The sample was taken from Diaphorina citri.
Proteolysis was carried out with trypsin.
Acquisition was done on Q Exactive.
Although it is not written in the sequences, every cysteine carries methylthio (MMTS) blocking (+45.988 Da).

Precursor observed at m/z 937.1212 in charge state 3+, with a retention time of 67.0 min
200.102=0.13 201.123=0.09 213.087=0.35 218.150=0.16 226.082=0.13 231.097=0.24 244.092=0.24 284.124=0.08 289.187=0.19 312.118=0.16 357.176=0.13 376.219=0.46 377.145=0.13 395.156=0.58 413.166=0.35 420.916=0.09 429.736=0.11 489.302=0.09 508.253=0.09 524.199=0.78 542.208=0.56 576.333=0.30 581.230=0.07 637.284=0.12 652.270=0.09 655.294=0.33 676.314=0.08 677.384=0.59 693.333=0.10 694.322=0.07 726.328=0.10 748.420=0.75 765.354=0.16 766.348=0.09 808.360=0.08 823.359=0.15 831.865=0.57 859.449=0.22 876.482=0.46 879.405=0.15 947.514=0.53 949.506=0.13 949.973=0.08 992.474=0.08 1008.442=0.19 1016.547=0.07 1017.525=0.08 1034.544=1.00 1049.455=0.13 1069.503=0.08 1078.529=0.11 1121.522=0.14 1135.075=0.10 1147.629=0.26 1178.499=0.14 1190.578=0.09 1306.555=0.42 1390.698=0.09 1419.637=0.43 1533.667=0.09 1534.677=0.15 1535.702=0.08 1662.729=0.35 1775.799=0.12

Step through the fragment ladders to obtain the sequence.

Precursor record: m/z 937.1212 | charge 3+ | neutral mass 2808.342 Da.

y series, reading in from the C-terminus, initial value water plus a proton (19.018):
y2 218.150: +199.132 = perhaps A + K (order unknown)
y3 289.187: +71.037 = A
y4 376.219: +87.032 = S
y5 489.302: +113.083 = L/I
y6 576.333: +87.031 = S
y7 677.384: +101.051 = T
y8 748.420: +71.036 = A
y9 876.482: +128.062 = Q
y10 947.514: +71.032 = A
y11 1034.544: +87.030 = S
y12 1147.629: +113.085 = L/I
y14 1390.698: +243.069 = perhaps D + Q, or E + N (order unknown)
Taking the last y ion from MH+ leaves 1418.65 = a stretch that the mass alone does not identify

b ions: N-terminus first, starting mass one proton (1.007):
b 312.118: +311.111 = a stretch that the mass alone does not identify
b 413.166: +101.048 = T
b 542.208: +129.042 = E
b 655.294: +113.086 = L/I
b 726.328: +71.034 = A
b 1049.455: +323.127 = perhaps H + W (order unknown)
b 1178.499: +129.044 = E
b 1306.555: +128.056 = Q
b 1419.637: +113.082 = L/I
b 1533.667: +114.030 = N
b 1662.729: +129.062 = E
b 1775.799: +113.070 = L/I

The steps fix (311.111 Da)TELA(323.127 Da)EQLNELSAQATSLSA(199.132 Da), where a mass stands for residues that they leave open. L stands for leucine or isoleucine, which have the same mass.

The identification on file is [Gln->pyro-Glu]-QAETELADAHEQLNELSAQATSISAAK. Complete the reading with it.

Gap 311.111 -> [Gln->pyro-Glu]-QAE (311.112)
Gap 323.127 -> DAH (323.123)
Gap 199.132 -> AK (199.132)
Whole peptide: calculated 2808.341 Da, measured 2808.342.

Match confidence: very strong, 99%
Ions assigned: y2 at 218.15; y3 at 289.19; y4 at 376.22; y5 at 489.30; y6 at 576.33; y7 at 677.38; y8 at 748.42; y9 at 876.48; y10 at 947.51; y11 at 1034.54; y12 at 1147.63; y14 at 1390.70; b3 at 312.12; b4 at 413.17; b5 at 542.21; b6 at 655.29; b7 at 726.33; b10 at 1049.46; b11 at 1178.50; b12 at 1306.56; b13 at 1419.64; b14 at 1533.67; b15 at 1662.73; b15++ at 831.87; b16 at 1775.80; y2-NH3 at 201.12; y9-NH3 at 859.45; y9-H2O++ at 429.74; y11-H2O at 1016.55; y11-NH3 at 1017.53; y23-NH3++ at 1190.58; b4-H2O at 395.16; b5-H2O at 524.20; b6-H2O at 637.28; b11-NH3++ at 581.23; b16-H2O++ at 879.41; a3 at 284.12; internal-AQ at 200.10; internal-ET-H2O at 213.09; internal-NE-H2O at 226.08; internal-ET at 231.10; internal-NE at 244.09; internal-LNE at 357.18; internal-HEQL at 508.25; b14 M+1 at 1534.68